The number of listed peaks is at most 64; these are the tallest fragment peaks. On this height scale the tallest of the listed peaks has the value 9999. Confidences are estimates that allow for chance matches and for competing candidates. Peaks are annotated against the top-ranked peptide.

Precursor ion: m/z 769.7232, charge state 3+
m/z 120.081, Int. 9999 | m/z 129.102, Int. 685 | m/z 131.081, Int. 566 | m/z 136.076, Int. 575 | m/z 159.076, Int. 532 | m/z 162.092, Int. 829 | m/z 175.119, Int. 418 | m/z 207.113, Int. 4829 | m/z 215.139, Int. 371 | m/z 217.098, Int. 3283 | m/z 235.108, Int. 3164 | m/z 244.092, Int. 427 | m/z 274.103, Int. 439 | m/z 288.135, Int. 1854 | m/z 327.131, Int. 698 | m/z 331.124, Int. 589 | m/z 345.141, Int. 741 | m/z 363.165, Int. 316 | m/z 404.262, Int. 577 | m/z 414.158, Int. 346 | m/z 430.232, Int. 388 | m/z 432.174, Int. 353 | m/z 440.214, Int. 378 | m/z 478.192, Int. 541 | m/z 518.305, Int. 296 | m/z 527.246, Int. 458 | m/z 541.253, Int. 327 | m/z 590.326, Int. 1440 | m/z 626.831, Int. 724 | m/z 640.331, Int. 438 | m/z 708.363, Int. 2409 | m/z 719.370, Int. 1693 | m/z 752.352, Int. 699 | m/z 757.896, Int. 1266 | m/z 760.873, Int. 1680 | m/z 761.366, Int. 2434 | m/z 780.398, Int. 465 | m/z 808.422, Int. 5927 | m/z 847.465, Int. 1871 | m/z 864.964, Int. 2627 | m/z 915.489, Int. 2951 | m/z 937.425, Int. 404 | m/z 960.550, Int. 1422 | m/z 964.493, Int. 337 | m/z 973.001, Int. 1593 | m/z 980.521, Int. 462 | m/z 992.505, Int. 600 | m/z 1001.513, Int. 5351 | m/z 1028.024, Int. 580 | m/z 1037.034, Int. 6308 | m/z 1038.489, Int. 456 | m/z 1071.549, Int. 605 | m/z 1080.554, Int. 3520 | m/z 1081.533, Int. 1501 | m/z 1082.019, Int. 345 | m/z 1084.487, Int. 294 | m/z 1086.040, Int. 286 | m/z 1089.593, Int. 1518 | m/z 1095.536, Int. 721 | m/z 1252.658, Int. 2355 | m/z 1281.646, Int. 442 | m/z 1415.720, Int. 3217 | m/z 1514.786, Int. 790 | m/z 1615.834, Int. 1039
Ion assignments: [(120.08, "Imm-F"), (1037.03, "y18^2+"), (808.42, "y13^2+"), (1001.51, "y17^2+"), (207.11, "a2"), (1080.55, "y19^2+"), (217.10, "b2-18"), (1415.72, "y11"), (235.11, "b2"), (915.49, "y15^2+"), (864.96, "y14^2+"), (708.36, "y11^2+"), (1252.66, "y10"), (847.47, "y7"), (288.14, "b3-18"), (719.37, "y6"), (973.00, "y16^2+"), (1089.59, "y9"), (590.33, "y5"), (960.55, "y8"), (757.90, "y12^2+"), (1615.83, "y13"), (1514.79, "y12"), (345.14, "int. AGDT"), (626.83, "y10^2+"), (1071.55, "y19-18^2+"), (992.51, "y17-18^2+"), (331.12, "int. SAGD"), (1028.02, "y18-18^2+"), (404.26, "y3"), (136.08, "Imm-Y"), (131.08, "int. SA-28"), (478.19, "b5"), (159.08, "int. SA"), (274.10, "int. GDT"), (244.09, "int. AGD"), (175.12, "y1"), (215.14, "int. TI"), (964.49, "y16-17^2+"), (363.17, "b4")]
Possible identities:
1) FSAGDTITVYYEIKEGEKTR	99%
Modifications: none
Theoretical neutral mass: 2306.1430 Da
Error: +2.0 ppm
Bonds covered: 17 of 19
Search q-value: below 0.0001
Species: Cellulophaga lytica
Observed mass: 2306.148 Da
Stretches of unproven order: G16-E17, K18-T19

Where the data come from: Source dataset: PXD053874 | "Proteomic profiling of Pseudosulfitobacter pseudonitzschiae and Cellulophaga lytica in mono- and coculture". The study's record names Cellulophaga lytica and Pseudosulfitobacter pseudonitzschiae. Sample conditions: material: cells from agar colonies; medium: RMAR agar (1.2% agar). Digested with trypsin. MS instrument: Orbitrap Exploris 480 | fragmentation: HCD.